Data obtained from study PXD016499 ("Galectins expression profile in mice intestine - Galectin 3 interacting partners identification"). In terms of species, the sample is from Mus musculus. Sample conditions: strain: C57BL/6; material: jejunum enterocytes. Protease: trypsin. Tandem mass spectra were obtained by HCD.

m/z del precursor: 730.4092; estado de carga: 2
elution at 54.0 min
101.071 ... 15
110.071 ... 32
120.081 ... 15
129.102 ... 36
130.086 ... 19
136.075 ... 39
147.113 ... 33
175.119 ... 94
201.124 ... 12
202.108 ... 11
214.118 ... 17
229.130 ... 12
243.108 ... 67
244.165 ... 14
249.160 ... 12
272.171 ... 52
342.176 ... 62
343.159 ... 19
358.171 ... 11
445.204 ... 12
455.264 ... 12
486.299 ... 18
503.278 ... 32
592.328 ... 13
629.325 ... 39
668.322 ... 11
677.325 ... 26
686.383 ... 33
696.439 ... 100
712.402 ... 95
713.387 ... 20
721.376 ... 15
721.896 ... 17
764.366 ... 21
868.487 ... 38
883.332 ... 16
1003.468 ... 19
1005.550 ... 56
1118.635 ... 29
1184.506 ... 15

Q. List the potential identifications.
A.
* NQVLHGDPLPLTR, probability 90%

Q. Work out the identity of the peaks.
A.
* 696.44 = y6+
* 175.12 = y1+
* 243.11 = b2+
* 342.18 = b3+
* 1005.55 = y9+
* 868.49 = y8+
* 503.28 = y9++
* 110.07 = immonium H
* 1118.64 = y10+
* 764.37 = b7+
* 486.30 = y4+
* 721.90 = prec-NH3++
* 101.07 = immonium Q
* 592.33 = b5+
* 455.26 = b4+

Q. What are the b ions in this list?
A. b2, b3, b4, b5 and b7.

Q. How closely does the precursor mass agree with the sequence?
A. Taking 730.4044 as the calculated m/z, the error equals +6.5 ppm.

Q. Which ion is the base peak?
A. That peak, m/z 696.439, is y6+: the last 6 residues (PLPLTR), charge 1+.